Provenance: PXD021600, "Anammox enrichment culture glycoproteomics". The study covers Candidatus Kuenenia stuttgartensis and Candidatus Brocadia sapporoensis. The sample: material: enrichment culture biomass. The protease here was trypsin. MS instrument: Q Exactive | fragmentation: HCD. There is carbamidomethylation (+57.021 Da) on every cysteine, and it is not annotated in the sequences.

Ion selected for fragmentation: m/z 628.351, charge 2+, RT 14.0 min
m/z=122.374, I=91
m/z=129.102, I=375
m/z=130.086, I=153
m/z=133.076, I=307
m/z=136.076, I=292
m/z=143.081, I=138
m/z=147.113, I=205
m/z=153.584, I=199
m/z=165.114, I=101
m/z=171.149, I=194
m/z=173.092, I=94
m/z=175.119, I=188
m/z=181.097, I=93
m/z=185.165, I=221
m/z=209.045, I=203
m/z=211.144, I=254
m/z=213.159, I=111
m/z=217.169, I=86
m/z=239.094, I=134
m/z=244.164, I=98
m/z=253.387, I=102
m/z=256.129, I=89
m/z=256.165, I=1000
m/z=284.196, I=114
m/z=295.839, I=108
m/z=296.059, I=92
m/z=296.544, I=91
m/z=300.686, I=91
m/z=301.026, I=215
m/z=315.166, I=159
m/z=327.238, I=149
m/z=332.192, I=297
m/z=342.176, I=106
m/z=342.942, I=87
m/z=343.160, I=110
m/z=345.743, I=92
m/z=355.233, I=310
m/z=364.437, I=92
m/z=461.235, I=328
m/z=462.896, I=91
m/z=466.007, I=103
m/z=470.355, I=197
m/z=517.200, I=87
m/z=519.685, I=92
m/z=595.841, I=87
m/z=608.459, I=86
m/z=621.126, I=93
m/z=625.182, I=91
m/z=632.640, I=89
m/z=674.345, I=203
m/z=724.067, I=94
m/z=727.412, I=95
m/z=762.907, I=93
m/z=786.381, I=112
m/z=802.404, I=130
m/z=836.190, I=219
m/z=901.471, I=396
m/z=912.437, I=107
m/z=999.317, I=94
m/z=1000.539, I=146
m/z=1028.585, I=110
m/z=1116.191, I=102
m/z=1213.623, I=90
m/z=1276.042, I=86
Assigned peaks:
- 147.113: y1
- 332.192: y3
- 461.235: y4
- 674.345: y6
- 802.404: y7
- 901.471: y8
- 1000.539: y9
- 143.081: b2
- 256.165: b3
- 355.233: b4
- 129.102: y1-H2O
- 130.086: y1-NH3
- 315.166: y3-NH3
- 327.238: a4
- 284.196: AIV internal
- 342.176: VQN internal
- 343.160: NVE internal
Match: AAIVVQNVENAK, 0.99
Mods: none | Stretches of unproven order: N7-V8, N10-A11